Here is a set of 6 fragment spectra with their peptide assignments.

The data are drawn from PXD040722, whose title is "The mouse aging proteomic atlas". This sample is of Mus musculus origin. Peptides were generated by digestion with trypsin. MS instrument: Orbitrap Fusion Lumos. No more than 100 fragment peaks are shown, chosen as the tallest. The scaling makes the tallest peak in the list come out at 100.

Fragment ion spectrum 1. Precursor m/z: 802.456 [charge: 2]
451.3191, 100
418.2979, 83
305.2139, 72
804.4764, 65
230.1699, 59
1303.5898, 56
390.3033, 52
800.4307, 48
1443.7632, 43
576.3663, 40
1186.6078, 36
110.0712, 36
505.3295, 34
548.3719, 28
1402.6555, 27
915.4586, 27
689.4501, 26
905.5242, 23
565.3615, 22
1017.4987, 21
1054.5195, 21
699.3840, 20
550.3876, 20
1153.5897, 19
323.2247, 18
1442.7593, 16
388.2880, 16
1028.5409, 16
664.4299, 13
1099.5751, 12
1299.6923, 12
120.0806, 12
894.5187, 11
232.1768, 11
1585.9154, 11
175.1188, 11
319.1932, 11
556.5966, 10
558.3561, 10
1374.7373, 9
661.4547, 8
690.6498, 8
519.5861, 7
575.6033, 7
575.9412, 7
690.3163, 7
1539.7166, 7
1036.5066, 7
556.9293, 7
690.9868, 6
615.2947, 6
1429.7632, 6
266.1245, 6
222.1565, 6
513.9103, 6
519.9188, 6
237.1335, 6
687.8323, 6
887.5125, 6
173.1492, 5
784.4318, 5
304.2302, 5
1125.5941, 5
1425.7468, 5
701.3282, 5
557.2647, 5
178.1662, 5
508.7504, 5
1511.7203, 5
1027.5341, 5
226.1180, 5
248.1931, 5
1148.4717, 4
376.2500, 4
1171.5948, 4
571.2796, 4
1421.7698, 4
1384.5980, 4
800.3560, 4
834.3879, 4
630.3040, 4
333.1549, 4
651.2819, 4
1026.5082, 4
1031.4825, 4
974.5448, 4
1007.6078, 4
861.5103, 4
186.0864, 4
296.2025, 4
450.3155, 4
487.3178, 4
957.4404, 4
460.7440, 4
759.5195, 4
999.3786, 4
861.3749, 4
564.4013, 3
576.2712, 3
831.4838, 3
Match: [+304.2071]-ISALDTC[+45.9877]VK[+304.2071] (prob. 90%)
Peak identities:
mz,ion
305.21,intact tag
390.30,a1
418.30,b1
451.32,y1
487.32,b2-H2O
505.33,b2
548.37,a3
550.39,y2
558.36,b3-H2O
576.37,b3
661.45,a4
689.45,b4
699.38,y3
800.43,y4
804.48,b5
887.51,b6-H2O
905.52,b6
915.46,y5
1028.54,y6
1036.51,b7-H2O
1054.52,b7
1099.58,y7
1125.59,a8
1153.59,b8
1186.61,y8

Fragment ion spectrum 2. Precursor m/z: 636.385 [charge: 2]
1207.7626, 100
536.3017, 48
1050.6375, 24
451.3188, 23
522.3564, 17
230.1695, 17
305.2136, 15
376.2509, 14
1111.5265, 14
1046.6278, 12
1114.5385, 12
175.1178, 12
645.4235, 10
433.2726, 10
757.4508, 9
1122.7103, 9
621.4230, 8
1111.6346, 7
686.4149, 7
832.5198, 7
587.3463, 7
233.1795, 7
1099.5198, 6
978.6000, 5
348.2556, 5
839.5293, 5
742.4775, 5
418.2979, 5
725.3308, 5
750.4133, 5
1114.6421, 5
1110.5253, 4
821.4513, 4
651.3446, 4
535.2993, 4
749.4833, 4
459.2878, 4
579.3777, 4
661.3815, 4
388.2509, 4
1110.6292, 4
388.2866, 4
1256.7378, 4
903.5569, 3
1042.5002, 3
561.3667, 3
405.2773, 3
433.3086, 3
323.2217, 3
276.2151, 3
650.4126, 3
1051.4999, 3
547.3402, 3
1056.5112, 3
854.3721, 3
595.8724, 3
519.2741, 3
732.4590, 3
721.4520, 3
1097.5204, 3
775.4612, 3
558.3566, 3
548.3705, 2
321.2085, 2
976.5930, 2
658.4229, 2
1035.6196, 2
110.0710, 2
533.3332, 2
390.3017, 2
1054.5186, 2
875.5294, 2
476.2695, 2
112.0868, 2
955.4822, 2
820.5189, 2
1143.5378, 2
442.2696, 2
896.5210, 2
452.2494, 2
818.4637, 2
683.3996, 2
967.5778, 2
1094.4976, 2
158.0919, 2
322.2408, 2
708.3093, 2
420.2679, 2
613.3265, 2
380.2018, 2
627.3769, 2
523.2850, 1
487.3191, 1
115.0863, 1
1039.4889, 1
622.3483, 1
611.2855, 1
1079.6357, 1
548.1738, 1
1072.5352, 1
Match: (tmtpro)-M(ox)AVAGAK(tmtpro) (prob. 90%)
Peak identities:
mz,ion
305.21,intact tag
433.31,y1-H2O
451.32,y1
452.25,b1
459.29,b2-CH4SO
522.36,y2
523.29,b2
558.36,b3-CH4SO
561.37,y3-H2O
579.38,y3
622.35,b3
627.38,precursor-H2O^2
650.41,y4
686.41,b5-CH4SO
732.46,y5-NH3
749.48,y5
750.41,b5
757.45,b6-CH4SO
820.52,y6
821.45,b6

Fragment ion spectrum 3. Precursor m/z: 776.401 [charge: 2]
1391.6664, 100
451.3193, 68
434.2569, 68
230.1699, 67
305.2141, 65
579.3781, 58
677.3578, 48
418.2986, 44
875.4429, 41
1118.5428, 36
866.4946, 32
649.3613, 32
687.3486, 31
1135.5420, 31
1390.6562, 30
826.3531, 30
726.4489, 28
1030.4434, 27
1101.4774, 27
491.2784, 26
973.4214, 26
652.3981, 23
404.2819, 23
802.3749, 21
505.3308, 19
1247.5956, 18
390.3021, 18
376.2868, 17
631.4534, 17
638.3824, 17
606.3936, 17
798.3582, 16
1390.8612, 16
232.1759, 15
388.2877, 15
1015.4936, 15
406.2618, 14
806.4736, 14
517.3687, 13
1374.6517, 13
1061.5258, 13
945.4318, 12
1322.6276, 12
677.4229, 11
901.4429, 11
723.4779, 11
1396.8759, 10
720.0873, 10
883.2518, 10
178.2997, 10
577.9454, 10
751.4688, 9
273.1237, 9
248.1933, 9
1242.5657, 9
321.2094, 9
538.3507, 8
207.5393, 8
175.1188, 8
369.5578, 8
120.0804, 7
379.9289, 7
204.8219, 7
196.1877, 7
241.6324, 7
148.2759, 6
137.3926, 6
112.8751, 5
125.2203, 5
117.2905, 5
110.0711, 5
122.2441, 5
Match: [+304.2071]-EGWC[+45.9877]FGAK[+304.2071] (prob. 90%)
Peak identities:
mz,ion
120.08,F immonium
305.21,intact tag
406.26,a1
434.26,b1
451.32,y1
491.28,b2
505.33,y2-NH3
579.38,y3
649.36,a3
677.36,b3
726.45,y4
798.36,a4
826.35,b4
875.44,y5
945.43,a5
973.42,b5
1030.44,b6
1061.53,y6
1101.48,b7
1118.54,y7

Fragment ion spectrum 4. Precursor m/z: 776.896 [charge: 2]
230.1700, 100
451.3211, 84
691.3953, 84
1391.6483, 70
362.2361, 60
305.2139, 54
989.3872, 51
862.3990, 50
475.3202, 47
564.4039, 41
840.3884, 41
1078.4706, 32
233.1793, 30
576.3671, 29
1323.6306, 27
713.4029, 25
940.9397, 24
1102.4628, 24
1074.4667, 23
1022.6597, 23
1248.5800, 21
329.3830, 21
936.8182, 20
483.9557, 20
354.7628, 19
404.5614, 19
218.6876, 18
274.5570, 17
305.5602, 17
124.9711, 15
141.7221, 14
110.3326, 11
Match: [+304.2071]-GLTDC[+45.9877]C[+45.9877]LK[+304.2071] (prob. 90%)
Peak identities:
mz,ion
305.21,intact tag
362.24,b1
451.32,y1
475.32,b2
564.40,y2
576.37,b3
691.40,b4
713.40,y3
840.39,b5
862.40,y4
989.39,b6
1078.47,y6
1102.46,b7

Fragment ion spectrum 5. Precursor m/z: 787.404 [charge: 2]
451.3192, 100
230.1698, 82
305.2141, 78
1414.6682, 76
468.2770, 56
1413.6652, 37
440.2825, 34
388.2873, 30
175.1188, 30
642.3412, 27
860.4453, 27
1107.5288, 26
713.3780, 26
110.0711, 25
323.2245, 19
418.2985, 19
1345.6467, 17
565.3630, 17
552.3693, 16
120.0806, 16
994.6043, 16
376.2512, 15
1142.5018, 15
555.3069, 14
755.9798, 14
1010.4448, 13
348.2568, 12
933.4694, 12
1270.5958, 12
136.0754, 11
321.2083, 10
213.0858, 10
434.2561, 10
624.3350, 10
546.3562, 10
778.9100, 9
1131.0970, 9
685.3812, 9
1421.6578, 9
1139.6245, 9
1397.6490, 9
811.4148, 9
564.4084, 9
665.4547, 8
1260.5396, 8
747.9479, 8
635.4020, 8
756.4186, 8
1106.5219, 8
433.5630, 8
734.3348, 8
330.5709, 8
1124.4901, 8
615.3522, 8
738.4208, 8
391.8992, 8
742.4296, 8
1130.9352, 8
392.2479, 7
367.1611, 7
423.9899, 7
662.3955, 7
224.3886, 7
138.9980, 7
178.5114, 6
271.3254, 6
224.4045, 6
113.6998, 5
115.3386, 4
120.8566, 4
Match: [+304.2071]-YSSAFC[+45.9877]NK[+304.2071] (prob. 90%)
Peak identities:
mz,ion
120.08,F immonium
136.08,Y immonium
305.21,intact tag
440.28,a1
451.32,y1
468.28,b1
555.31,b2
565.36,y2
624.34,b3-H2O
642.34,b3
685.38,a4
713.38,b4
860.45,b5
1106.52,y7

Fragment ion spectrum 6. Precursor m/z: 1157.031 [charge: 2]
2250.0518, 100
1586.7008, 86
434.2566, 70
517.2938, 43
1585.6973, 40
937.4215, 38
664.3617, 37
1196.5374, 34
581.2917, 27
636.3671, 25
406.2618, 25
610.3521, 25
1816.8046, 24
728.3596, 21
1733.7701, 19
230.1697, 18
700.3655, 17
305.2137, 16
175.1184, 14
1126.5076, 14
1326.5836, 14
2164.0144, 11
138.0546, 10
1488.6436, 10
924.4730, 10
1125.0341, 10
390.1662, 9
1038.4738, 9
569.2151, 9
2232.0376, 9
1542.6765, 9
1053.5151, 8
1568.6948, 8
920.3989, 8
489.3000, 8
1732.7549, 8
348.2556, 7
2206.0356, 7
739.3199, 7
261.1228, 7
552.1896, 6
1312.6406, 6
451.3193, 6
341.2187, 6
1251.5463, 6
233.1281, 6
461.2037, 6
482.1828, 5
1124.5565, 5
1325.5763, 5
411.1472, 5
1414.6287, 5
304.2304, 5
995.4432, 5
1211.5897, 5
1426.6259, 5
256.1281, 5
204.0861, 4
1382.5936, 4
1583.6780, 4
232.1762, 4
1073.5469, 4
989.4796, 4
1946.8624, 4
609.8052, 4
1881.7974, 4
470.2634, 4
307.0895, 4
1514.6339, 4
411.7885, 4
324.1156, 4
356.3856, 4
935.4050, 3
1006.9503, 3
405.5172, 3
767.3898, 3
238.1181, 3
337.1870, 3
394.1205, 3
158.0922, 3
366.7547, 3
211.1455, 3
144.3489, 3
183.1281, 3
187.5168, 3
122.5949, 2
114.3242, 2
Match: [+304.2071]-EM[+15.9949]FPYEASTPTGISASC[+45.9877]R (prob. 90%)
Peak identities:
mz,ion
158.09,y1-NH3
175.12,y1
238.12,internal-PTG-H2O
256.13,internal-PTG
305.21,intact tag
307.09,y2-NH3
324.12,y2
390.17,internal-PYE
394.12,y3-NH3
406.26,a1
411.15,y3
434.26,b1
461.20,internal-PYEA
482.18,y4
517.29,b2-CH4SO
552.19,y5-NH3
569.22,y5
581.29,b2
664.36,b3-CH4SO
700.37,a3
728.36,b3
739.32,y7
920.40,y9-NH3
924.47,b5-CH4SO
937.42,y9
1038.47,y10
1053.52,b6-CH4SO
1124.56,b7-CH4SO
1125.03,precursor-CH4SO^2
1196.54,y12
1211.59,b8-CH4SO
1312.64,b9-CH4SO
1325.58,y13
1488.64,y14
1585.70,y15
1732.75,y16